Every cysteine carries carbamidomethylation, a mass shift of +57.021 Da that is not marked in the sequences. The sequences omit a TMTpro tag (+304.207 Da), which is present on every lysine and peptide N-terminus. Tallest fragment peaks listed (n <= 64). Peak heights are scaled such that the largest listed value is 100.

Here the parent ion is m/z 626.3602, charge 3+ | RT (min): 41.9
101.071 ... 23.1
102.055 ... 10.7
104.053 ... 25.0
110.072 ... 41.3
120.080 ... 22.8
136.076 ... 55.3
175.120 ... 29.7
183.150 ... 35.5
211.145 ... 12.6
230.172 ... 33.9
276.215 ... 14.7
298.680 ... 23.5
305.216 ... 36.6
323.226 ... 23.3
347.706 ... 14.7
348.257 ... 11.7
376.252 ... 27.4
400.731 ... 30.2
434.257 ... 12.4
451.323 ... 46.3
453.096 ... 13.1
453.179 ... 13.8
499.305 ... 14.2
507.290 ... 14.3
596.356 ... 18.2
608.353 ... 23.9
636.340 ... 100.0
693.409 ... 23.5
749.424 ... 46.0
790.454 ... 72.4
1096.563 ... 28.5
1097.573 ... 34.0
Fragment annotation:
175.120,y1 +R
499.305,y4 +PVQ
596.356,y5 +P
298.680,y5++
693.409,y6 +P
790.454,y7 +P
376.252,b1 +A
507.290,b2 +M
636.340,b3 +E
749.424,b4 +I
348.257,a1
608.353,a3
183.150,int. IP-CO
211.145,int. IP
101.071,imm. Q
102.055,imm. E
104.053,imm. M
305.216,intact tag
Potential peptides: {"AMEIPLQPPPPVQR": "99%"}
Molecular formula: C79[13C]7H142N20[15N]2O22S
Calculated mass: 1876.0565 Da
Intensity explained: 59%
Bond coverage: 9 of 13
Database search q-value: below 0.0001
Protein's organism: Mus musculus
Precursor neutral mass: 1876.059 Da
Stretches of unproven order: P5-Q7, P11-Q13

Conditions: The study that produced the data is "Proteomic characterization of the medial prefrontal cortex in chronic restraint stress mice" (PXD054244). Taxonomy: Mus musculus. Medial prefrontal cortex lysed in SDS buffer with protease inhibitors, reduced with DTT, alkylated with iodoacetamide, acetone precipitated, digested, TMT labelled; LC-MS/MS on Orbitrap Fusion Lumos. Conditions of this sample: material: medial prefrontal cortex. Peptides were produced with trypsin as the protease. Instrument = Orbitrap Fusion Lumos.